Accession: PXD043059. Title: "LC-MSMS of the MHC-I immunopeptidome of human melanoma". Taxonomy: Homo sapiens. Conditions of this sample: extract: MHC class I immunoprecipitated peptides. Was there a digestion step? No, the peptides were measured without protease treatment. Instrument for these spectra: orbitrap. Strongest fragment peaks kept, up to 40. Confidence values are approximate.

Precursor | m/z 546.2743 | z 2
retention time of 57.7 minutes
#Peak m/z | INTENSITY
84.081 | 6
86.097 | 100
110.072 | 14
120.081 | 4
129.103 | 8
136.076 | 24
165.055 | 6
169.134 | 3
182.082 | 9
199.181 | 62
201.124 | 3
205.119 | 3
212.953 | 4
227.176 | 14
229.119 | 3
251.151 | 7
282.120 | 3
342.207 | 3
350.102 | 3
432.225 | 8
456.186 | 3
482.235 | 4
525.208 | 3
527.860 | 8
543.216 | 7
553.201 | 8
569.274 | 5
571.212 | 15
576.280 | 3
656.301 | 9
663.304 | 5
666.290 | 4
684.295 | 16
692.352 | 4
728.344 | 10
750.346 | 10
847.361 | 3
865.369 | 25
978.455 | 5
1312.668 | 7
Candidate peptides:
1. LLDSSGSHLY: very strong
PTMs: none | Formula: C48H74N12O17 | Calculated monoisotopic mass: 1090.5295 Da | Precursor error: +4.2 ppm | Cleavages seen: 7 of 9 | From protein: Plexin-B3 (PLXNB3, Q9ULL4) | Location: 450-459 | Protein's organism: Homo sapiens | Measured neutral mass: 1090.534 Da
Fragment annotation:
m/z 86.097: imm L/I
m/z 199.181: a2
m/z 865.369: y8
m/z 136.076: imm Y
m/z 227.176: b2
m/z 110.072: imm H
m/z 750.346: y7
m/z 182.082: y1
m/z 432.225: y3
m/z 251.151: internal-HL
m/z 663.304: y6
m/z 978.455: y9
m/z 282.120: internal-GSH
m/z 576.280: y5
m/z 229.119: internal-LD
m/z 342.207: b3
m/z 847.361: y8-H2O
m/z 201.124: internal-LD-CO